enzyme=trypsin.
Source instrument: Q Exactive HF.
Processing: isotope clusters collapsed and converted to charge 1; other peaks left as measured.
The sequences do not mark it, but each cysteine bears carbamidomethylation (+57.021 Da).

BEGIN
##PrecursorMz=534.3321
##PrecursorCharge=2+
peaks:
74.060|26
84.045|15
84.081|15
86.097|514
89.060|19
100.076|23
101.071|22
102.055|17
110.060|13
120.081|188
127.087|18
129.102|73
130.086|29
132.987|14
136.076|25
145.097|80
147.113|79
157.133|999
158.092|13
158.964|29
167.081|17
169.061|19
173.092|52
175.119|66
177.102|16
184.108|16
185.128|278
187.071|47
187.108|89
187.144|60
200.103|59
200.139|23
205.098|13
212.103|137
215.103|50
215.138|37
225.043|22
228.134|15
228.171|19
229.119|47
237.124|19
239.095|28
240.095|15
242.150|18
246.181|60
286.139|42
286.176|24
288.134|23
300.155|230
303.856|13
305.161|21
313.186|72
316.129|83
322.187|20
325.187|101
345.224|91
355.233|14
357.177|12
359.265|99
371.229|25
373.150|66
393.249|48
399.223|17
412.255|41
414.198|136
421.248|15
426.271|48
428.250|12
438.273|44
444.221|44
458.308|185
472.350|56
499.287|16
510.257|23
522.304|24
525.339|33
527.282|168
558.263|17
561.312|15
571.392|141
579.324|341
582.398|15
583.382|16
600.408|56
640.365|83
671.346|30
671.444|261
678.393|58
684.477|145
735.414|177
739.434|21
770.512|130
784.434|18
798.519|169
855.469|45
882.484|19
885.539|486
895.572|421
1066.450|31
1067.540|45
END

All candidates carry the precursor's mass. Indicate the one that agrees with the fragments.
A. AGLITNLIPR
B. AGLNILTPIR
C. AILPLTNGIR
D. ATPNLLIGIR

Choice D (ATPNLLIGIR). Matching b and y ions: 3 for A, 2 for B, 3 for C and 8 for D.

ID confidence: very high
Fragment annotation: 74.060 immonium T; 86.097 immonium L/I; 145.097 a(2); 158.092 y(1)-NH3; 173.092 b(2); 175.119 y(1); 242.150 a(3); 325.187 int. PNL; 345.224 y(3); 438.273 int. PNLL; 458.308 y(4); 571.392 y(5); 684.477 y(6); 798.519 y(7); 895.572 y(8)